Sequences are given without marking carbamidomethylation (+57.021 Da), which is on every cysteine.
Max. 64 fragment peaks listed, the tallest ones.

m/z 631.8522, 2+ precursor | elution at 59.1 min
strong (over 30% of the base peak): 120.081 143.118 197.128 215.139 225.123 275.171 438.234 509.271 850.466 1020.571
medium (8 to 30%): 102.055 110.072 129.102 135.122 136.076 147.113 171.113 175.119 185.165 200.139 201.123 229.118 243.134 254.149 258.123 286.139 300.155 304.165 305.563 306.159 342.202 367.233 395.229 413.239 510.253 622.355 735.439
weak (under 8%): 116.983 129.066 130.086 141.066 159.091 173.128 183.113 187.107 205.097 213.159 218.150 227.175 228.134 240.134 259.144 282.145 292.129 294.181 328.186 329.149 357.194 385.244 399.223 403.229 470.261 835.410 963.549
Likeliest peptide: ELGIDLLAYGAK
Confidence: high, 99%
Other candidates: nothing close
Chemical formula: C58H95N13O18
Matched intensity: 70%
Cleavages seen: 10 of 11
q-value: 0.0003
From protein: Myozenin-1 (Myoz1, Q9JK37)
Observed mass: 1261.690 Da
Termini: one end was not made by the enzyme
Order not shown by the fragments: E1-L2
Peak identities: [(102.055, "a(1)"), (129.066, "internal-GA"), (129.102, "y(1)-H2O"), (130.086, "y(1)-NH3"), (136.076, "Imm-Y"), (143.118, "internal-LG-CO"), (147.113, "y(1)"), (171.113, "internal-LG"), (200.139, "y(2)-H2O"), (201.123, "y(2)-NH3"), (215.139, "a(2)"), (218.150, "y(2)"), (225.123, "b(2)-H2O"), (227.175, "internal-LL"), (229.118, "internal-ID"), (243.134, "b(2)"), (275.171, "y(3)"), (282.145, "b(3)-H2O"), (286.139, "internal-GID"), (292.129, "internal-AYG"), (300.155, "b(3)"), (342.202, "internal-IDL"), (385.244, "a(4)"), (395.229, "b(4)-H2O"), (399.223, "internal-LGID"), (413.239, "b(4)"), (438.234, "y(4)"), (509.271, "y(5)"), (510.253, "b(5)-H2O"), (622.355, "y(6)"), (735.439, "y(7)"), (850.466, "y(8)"), (963.549, "y(9)"), (1020.571, "y(10)")]

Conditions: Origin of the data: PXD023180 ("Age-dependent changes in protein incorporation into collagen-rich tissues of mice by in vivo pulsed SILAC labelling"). Species sampled: Mus musculus. Conditions of this sample: treatment: pulsed SILAC heavy lysine diet. The proteins were cleaved with trypsin. Fragmentation was done with HCD.